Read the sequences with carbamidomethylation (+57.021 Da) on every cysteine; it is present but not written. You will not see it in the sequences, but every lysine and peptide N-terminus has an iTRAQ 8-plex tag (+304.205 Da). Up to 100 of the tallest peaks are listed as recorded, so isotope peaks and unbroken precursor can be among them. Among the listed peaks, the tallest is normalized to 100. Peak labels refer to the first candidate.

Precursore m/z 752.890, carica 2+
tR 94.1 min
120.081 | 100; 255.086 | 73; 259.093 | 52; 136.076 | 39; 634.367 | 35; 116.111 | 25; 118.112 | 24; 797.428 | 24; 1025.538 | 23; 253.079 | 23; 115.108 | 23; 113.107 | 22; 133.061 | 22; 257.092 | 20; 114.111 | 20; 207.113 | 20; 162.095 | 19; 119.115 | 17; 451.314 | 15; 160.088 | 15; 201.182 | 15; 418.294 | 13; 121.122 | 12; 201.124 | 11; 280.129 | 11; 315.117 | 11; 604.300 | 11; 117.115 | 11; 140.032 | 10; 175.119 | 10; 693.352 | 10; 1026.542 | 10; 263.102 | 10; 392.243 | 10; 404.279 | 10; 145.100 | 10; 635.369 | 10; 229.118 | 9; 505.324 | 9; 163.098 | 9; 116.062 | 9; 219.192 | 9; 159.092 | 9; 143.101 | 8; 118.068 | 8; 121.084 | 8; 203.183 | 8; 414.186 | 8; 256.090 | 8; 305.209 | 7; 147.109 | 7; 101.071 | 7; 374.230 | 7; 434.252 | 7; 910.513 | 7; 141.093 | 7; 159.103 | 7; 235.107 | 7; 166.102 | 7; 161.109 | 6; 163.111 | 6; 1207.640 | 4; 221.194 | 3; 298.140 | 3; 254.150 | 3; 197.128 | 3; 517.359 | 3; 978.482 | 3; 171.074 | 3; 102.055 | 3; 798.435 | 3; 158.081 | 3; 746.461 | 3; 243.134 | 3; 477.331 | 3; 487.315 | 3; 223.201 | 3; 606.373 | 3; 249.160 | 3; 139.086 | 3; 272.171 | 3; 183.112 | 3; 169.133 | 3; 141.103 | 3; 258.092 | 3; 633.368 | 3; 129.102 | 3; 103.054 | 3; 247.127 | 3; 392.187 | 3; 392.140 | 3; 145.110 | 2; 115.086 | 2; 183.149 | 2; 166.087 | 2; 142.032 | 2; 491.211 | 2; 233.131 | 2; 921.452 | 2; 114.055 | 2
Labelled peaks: 133.06 -> y1 +N, 280.13 -> y2 +F, 392.24 -> b1 +S, 505.32 -> b2 +L, 634.37 -> b3 +E, 797.43 -> b4 +Y, 910.51 -> b5 +L, 1025.54 -> b6 +D, 263.10 -> y2-NH3, 487.32 -> b2-H2O, 1207.64 -> b8-H2O, 477.33 -> a2, 606.37 -> a3, 102.06 -> E immonium, 136.08 -> Y immonium, 305.21 -> intact tag, 113.11 -> reporter, 114.11 -> reporter, 115.11 -> reporter, 116.11 -> reporter, 117.12 -> reporter, 118.11 -> reporter, 119.12 -> reporter, 121.12 -> reporter, 635.37 -> b3 isotope, 798.44 -> b4 isotope, 1026.54 -> b6 isotope
Best candidate: SLEYLDLSFN
Estimated confidence: 0.99
Modified residues: only the fixed ones
Chemical formula: C62[13C]7H105N14[15N]O22
Theoretical neutral mass: 1503.7764 Da
Explained intensity: 36%
Backbone bonds with an ion: 8 of 9
Protein's organism: Homo sapiens
Termini: one end was not made by the enzyme

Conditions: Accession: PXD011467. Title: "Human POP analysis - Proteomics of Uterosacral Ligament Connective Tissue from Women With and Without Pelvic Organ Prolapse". Taxon: Homo sapiens. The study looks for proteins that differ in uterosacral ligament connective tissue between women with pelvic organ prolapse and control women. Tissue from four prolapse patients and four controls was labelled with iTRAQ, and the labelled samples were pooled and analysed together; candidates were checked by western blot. Sample conditions: material: uterosacral ligament connective tissue. Enzymatic digestion was performed using trypsin. Acquired on Q Exactive.